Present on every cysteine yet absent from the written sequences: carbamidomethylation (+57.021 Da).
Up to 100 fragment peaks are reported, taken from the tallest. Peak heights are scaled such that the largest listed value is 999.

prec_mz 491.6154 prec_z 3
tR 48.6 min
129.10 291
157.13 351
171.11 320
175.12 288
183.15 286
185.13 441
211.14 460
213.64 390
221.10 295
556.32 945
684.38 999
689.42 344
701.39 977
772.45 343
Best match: LAFGALQALGDAGLR
Chance of being right: 0.90
Alternatives: -
Chemical formula: C66H109N19O19
Calculated monoisotopic mass: 1471.8147 Da
Intensity explained: 55%
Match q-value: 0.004
Precursor neutral mass: 1471.824 Da
Order not fixed by the main ion series: L1-A2, F3-Q7, L9-L14
Fragment ions: 684.38 b7-NH3; 701.39 b7; 185.13 b2; 157.13 a2; 772.45 b8; 171.11 int. LG; 175.12 y1

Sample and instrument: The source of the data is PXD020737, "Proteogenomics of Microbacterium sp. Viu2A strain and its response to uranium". Taxonomy: Microbacterium sp. Shotgun proteomics of the bacterium Microbacterium sp. Viu2A exposed to 10 µM uranyl nitrate versus an unexposed control. Cells were sampled 30 min, 4 h and 24 h after exposure, and proteins were identified against a database derived from the strain's complete genome. The sample was digested using trypsin. The mass spectrometer was Q Exactive HF.